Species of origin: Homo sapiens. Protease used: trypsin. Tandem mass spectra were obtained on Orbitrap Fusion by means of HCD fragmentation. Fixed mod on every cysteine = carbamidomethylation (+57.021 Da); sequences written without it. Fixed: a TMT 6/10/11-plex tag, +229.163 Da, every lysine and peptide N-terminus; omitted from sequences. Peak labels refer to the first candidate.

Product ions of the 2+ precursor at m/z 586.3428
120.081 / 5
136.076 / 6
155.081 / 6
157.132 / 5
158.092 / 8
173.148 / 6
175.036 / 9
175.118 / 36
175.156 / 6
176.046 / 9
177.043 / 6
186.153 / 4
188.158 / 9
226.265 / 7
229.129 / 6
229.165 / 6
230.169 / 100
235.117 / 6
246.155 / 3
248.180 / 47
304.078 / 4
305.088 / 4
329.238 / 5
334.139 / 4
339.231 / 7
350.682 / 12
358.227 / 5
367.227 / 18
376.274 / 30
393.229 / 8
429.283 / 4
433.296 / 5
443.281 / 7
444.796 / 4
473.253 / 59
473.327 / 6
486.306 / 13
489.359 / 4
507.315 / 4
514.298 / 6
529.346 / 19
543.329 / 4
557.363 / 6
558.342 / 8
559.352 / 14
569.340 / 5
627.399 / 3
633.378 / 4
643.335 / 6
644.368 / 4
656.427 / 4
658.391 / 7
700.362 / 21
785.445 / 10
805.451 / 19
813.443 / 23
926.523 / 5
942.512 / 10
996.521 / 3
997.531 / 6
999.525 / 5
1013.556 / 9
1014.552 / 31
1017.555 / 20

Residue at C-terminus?
Arginine, R.

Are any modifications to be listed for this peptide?
No, none.

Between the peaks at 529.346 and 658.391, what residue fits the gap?
Between the peaks lies a gap of 129.045, matching glutamate (E), for which the residue mass is 129.043.

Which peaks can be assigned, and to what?
230.169 intact tag; 175.118 y1; 813.443 b5; 700.362 b4; 805.451 y7; 529.346 y5; 367.227 b1; 486.306 a2; 350.682 b4++; 785.445 a5; 158.092 y1-NH3; 339.231 a1; 658.391 y6; 643.335 b3; 229.129 y2-NH3; 514.298 b2; 926.523 b6; 120.081 Imm-F; 334.139 internal FEG; 246.155 y2

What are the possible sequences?
HFEGLIAR, confident, 99%

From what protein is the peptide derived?
Exocyst complex component 1 (EXOC1, Q9NV70), residues 860 to 867.

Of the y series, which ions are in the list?
y1, y2, y5, y6 and y7.